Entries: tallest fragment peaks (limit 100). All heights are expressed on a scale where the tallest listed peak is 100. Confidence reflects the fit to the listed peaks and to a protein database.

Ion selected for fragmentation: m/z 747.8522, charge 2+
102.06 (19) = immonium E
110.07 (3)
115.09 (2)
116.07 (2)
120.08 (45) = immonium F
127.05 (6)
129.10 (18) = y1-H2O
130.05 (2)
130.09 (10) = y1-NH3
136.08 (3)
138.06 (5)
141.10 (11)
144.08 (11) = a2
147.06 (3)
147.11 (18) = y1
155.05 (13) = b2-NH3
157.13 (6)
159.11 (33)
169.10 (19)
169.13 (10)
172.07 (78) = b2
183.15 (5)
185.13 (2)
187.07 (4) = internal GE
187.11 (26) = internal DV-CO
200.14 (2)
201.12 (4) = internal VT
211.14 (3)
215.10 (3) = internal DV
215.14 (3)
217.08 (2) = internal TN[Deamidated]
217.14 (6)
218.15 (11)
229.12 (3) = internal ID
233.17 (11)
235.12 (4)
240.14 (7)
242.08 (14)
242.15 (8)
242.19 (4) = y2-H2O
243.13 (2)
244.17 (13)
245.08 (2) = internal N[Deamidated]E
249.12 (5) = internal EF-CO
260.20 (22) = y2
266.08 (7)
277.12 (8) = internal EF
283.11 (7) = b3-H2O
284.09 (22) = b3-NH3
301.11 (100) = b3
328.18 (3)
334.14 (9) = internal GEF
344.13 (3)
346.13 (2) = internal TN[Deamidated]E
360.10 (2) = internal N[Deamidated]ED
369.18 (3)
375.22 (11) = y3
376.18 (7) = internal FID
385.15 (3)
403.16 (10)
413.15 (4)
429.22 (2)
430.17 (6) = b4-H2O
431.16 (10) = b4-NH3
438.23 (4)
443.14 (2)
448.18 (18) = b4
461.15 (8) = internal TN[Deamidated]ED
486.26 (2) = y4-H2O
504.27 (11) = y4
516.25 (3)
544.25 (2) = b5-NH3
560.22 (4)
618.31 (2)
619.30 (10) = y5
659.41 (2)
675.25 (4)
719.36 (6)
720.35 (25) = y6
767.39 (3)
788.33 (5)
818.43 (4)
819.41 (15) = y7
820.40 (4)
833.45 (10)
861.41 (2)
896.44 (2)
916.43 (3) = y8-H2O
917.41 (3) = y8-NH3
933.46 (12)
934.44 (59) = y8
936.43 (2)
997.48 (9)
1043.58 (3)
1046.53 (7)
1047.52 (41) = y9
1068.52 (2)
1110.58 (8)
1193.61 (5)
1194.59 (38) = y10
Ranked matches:
1. NGEFIDVTN[Deamidated]EDLK, 99%
Modifications: deamidation on N9
Calculated monoisotopic mass: 1493.6886 Da
Precursor mass error: +0.9 ppm
Backbone bonds with an ion: 11 of 12
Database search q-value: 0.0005
From protein: Alkyl hydroperoxide reductase C (ahpC, P80239)
Species: Bacillus subtilis
Precursor neutral mass: 1493.690 Da
Order not shown by the fragments: N1-G2

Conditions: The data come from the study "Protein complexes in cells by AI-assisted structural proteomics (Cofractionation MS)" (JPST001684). Source species: Bacillus subtilis subsp. subtilis str. 168. Sample conditions: strain: 168. Enzyme: trypsin. Mass spectrometer used: Q Exactive.